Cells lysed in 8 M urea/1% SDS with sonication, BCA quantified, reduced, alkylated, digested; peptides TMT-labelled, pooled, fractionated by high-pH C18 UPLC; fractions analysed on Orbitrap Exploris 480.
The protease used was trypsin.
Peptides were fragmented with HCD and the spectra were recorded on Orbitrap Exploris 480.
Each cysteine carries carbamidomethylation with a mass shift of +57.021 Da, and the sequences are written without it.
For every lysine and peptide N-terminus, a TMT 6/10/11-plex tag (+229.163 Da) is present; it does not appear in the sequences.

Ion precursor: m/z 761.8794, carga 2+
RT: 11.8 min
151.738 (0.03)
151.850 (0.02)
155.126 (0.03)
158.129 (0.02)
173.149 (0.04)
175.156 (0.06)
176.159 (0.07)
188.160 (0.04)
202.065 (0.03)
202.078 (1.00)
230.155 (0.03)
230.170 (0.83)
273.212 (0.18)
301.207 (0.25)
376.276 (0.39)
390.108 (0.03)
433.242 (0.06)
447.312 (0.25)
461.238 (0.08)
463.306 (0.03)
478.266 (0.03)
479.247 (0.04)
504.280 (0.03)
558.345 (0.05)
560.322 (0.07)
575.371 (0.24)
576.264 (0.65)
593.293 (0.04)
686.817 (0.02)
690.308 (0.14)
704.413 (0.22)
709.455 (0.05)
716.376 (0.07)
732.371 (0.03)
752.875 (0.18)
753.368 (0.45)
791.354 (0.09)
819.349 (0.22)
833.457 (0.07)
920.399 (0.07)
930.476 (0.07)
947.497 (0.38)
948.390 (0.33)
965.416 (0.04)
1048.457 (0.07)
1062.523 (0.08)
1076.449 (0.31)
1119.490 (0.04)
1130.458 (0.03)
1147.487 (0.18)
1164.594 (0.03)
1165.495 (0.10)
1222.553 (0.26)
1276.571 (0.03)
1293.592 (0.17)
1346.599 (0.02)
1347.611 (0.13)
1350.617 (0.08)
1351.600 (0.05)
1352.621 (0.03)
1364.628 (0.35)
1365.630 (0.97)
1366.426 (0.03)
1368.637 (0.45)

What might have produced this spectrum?
ACDNEEQAK, probability 0.99

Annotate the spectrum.
cleaved tag 230.170; a1 273.212; b1 301.207; y1 376.276; int(CDN) 390.108; a2 433.242; y2 447.312; b2 461.238; y3-NH3 558.345; y3 575.371; b3 576.264; b4 690.308; y4 704.413; precursor-H2O++ 752.875; precursor-NH3++ 753.368; a5 791.354; b5 819.349; y5 833.457; a6 920.399; y6-NH3 930.476; y6 947.497; b6 948.390; a7 1048.457; y7 1062.523; b7 1076.449; a8 1119.490; b8-NH3 1130.458; b8 1147.487; y8 1222.553

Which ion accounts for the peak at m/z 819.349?
At m/z 819.349: b5, corresponding to the first 5 residues (ACDNE), charge 1+.

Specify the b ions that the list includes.
b1, b2, b3, b4, b5, b6, b7 and b8.

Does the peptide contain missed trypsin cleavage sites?
There are none.